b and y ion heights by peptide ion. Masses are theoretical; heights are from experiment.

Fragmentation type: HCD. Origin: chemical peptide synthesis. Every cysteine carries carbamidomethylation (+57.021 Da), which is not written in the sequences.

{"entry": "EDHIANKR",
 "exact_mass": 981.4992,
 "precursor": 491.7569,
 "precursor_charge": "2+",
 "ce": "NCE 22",
 "peak_mz": [175.119, 303.214, 369.722, 382.136, 417.257, 427.236, 488.294, 495.220, 601.378],
 "RelativeIntensity": [15, 3, 100, 16, 5, 18, 32, 11, 18],
 "ion": ["y1", "y2", "y6++", "b3", "y3", "y7++", "y4", "b4", "y5"]}

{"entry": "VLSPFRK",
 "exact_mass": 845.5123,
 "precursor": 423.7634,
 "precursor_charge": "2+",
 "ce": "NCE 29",
 "peak_mz": [147.113, 213.160, 274.171, 300.192, 303.214, 317.687, 350.711, 374.229, 450.282, 547.335, 634.367, 747.451],
 "RelativeIntensity": [1, 30, 17, 4, 1, 22, 1, 4, 5, 41, 100, 21],
 "ion": ["y1", "b2", "y4++", "b3", "y2", "y5++", "b6++", "y6++", "y3", "y4", "y5", "y6"]}

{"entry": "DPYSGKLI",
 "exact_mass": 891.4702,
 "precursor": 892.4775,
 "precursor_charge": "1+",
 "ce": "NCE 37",
 "peak_mz": [213.087, 245.186, 376.150, 463.182, 761.383, 777.451],
 "RelativeIntensity": [100, 17, 86, 31, 22, 18],
 "ion": ["b2", "y2", "b3", "b4", "b7", "y7"]}

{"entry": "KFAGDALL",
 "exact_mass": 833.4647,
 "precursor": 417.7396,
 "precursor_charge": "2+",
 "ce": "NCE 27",
 "peak_mz": [132.102, 245.186, 260.132, 276.171, 295.650, 316.223, 347.208, 352.192, 404.229, 488.271, 519.256, 559.309, 590.293, 703.377],
 "RelativeIntensity": [100, 11, 1, 2, 2, 1, 4, 1, 2, 1, 17, 1, 85, 54],
 "ion": ["y1", "y2", "b5++", "b2", "b6++", "y3", "b3", "b7++", "b4", "y5", "b5", "y6", "b6", "b7"]}